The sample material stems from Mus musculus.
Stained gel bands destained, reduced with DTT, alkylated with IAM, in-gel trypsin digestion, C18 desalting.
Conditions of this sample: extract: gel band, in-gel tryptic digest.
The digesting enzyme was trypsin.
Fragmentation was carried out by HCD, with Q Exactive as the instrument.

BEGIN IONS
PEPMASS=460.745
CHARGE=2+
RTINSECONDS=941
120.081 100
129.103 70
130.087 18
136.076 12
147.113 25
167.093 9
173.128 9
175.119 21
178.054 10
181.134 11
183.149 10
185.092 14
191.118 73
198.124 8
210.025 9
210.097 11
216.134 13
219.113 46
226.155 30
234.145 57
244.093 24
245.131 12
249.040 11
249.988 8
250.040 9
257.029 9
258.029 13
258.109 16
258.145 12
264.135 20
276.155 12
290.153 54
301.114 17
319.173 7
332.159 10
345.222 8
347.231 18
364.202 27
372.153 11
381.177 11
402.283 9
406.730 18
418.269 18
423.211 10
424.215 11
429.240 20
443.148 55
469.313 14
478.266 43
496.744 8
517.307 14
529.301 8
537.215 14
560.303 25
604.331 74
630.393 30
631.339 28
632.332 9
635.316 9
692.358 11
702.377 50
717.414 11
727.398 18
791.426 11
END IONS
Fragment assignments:
  147.113 y1 +K
  560.303 y5
  631.339 y6 +A
  702.377 y7 +A
  219.113 b2 +AF
  290.153 b3 +A
  129.103 y1-H2O
  130.087 y1-NH3
  191.118 a2
  301.114 int GAD[Carbamidomethyl]
  372.153 int AGAD[Carbamidomethyl]
  120.081 F immonium
Proposed peptides:
#1 AFAAGAD[Carbamidomethyl]IK [0.55]